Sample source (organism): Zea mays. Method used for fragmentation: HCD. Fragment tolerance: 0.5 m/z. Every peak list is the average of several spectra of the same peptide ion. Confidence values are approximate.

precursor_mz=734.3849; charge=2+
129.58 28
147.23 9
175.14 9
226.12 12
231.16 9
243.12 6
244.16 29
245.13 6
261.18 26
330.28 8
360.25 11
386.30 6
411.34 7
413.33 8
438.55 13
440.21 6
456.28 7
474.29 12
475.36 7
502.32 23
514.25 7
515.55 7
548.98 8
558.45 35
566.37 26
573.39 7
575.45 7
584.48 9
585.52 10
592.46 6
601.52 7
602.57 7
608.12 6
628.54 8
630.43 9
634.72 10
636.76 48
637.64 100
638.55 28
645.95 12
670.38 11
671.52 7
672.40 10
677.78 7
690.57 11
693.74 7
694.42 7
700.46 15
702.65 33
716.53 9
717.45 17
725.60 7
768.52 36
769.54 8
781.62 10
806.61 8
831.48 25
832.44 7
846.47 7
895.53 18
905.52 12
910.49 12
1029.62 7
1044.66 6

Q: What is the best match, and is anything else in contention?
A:
* ISM[+15.9949]SQHPLPTVNK (prob. 99%)

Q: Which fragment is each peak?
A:
| m/z | ion |
|---|---|
| 147.23 | y1+ |
| 243.12 | y2-H2O+ |
| 244.16 | y2-NH3+ |
| 261.18 | y2+ |
| 330.28 | b3-H2O+ |
| 360.25 | y3+ |
| 558.45 | y5+ |
| 672.40 | a6+ |
| 677.78 | y12++ |
| 700.46 | b6+ |
| 725.60 | precursor-H2O++ |
| 768.52 | y7+ |
| 769.54 | y7+ isotope |
| 905.52 | y8+ |
| 910.49 | b8+ |

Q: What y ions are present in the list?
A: y1, y2, y3, y5, y7, y8 and y12.

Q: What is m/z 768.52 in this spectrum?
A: m/z 768.52: y7+, the last 7 residues (PLPTVNK), charge 1+.

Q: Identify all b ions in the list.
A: b6 and b8.